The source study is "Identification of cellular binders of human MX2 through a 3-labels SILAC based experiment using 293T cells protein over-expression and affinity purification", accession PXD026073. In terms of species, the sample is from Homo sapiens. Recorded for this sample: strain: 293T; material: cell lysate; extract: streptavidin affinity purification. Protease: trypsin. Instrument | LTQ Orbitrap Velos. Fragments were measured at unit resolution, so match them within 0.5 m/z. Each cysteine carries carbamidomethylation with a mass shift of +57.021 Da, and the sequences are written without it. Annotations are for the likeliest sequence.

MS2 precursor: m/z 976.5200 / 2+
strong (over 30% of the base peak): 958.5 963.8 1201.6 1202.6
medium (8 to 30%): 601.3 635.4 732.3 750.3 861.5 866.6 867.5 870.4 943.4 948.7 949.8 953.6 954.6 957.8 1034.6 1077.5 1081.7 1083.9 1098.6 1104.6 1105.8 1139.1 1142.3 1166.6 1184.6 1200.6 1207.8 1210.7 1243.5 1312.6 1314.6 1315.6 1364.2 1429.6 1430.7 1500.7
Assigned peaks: nothing assigned
Call: no peptide assigned